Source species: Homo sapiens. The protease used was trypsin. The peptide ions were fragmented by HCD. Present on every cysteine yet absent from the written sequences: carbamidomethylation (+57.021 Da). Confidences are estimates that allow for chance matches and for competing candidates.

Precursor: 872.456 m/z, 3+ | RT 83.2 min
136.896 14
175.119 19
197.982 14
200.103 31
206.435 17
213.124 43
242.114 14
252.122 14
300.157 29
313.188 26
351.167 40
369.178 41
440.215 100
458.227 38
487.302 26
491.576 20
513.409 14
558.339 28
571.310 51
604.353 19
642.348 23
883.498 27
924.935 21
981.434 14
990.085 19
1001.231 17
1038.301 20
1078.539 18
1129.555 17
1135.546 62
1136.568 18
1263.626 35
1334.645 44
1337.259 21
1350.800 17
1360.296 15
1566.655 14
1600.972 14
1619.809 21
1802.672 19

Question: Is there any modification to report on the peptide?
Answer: Yep: acetylation on the N-terminus.

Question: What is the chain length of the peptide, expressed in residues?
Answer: It has 26 residues.

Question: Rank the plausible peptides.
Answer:
1. (ac)-AVSSAIAQLLGEVAQGNENYAGIAAR - 99%

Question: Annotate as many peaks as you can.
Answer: b5-H2O = 440.215, y11 = 1135.546, b6 = 571.310, y13 = 1334.645, b2 = 213.124, b4-H2O = 369.178, b5 = 458.227, y12 = 1263.626, internal AQ = 200.103, b3 = 300.157, y6 = 558.339, b9 = 883.498, y5 = 487.302, internal IAQ = 313.188, b7 = 642.348, y16 = 1619.809, y1 = 175.119, y10 = 1078.539

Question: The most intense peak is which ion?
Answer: Assignment for m/z 440.215: b5-H2O, i.e. the first 5 residues (AVSSA), charge 1+ after loss of water.

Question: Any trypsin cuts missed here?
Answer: Count: 0.